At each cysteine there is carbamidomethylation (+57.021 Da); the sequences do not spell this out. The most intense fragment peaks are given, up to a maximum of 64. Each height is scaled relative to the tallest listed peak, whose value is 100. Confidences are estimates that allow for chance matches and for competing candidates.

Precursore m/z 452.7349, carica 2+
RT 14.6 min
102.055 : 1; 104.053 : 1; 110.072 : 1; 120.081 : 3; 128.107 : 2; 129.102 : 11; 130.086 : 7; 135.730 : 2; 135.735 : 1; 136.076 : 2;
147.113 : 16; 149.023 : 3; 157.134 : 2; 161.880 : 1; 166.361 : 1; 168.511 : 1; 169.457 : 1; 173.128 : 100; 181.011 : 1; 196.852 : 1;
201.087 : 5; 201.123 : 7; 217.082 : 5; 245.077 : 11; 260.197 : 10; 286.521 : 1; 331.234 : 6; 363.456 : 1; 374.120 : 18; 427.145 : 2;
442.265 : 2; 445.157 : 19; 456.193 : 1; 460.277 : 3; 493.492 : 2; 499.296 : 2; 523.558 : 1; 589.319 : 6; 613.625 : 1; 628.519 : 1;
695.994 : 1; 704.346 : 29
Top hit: SLDEEAIK [confident]
Modified residues: none
Calculated mass: 903.4549 Da
Mass error: +0.4 ppm
Intensity explained: 87%
Bond coverage: 6 of 7
Neutral mass: 903.455 Da
Labelled peaks: [(102.055, "immonium E"), (129.102, "y1-H2O"), (130.086, "y1-NH3"), (147.113, "y1"), (173.128, "a2"), (201.087, "internal EA"), (201.123, "b2"), (217.082, "internal DE-CO"), (245.077, "internal DE"), (260.197, "y2"), (331.234, "y3"), (374.120, "internal DEE"), (442.265, "y4-H2O"), (445.157, "internal DEEA"), (460.277, "y4"), (589.319, "y5"), (704.346, "y6")]

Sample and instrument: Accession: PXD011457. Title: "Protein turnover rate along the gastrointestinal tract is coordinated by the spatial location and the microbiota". Sample: Mus musculus. Digest: trypsin. Spectra were acquired by HCD fragmentation.